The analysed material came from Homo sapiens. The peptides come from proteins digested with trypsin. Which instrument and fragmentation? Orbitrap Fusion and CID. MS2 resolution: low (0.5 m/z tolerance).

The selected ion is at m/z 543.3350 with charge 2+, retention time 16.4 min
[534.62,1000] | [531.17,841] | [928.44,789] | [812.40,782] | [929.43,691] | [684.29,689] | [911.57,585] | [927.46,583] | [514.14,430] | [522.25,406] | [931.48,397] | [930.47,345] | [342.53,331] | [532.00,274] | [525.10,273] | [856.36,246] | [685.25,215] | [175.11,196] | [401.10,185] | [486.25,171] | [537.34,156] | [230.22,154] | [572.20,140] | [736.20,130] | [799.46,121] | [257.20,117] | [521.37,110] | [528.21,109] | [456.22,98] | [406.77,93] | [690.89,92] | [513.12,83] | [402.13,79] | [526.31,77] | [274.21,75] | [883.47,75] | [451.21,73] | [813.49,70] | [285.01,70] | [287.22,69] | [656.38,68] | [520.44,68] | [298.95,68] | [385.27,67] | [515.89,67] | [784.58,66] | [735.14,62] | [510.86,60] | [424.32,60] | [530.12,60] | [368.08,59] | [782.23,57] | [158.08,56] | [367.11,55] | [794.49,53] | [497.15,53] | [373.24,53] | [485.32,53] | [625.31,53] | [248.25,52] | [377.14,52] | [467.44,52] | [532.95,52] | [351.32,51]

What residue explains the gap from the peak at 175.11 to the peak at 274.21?
A gap of 99.10 fits valine (V), residue mass 99.07.

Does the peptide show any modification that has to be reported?
Yes. Mods: a TMT 6/10/11-plex tag on the N-terminus and acetylation on K4.

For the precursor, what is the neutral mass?
Neutral mass = 2 × (m/z − 1.00728) = 1084.655 Da.

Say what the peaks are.
mz,ion
175.11,y1
274.21,y2
572.20,y4
799.46,y6
287.22,b1
401.10,b2
514.14,b3
684.29,b4
812.40,b5
406.77,b5²⁺
911.57,b6
456.22,b6²⁺
158.08,y1-NH3
497.15,b3-NH3
794.49,b5-H2O
373.24,a2
486.25,a3
656.38,a4
883.47,a6
534.62,parent-H2O²⁺
813.49,b5 isotope

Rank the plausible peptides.
[TMT6plex]-GNLK[Acetyl]QVR
Estimated confidence: 0.99

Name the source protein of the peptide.
Paraspeckle component 1 (PSPC1, Q8WXF1), residues 5 to 11.

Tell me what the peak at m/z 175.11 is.
m/z 175.11 is y1: the last residue (R), charge 1+.

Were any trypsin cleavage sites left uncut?
Zero.

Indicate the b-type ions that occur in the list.
b1, b2, b3, b4, b5 and b6.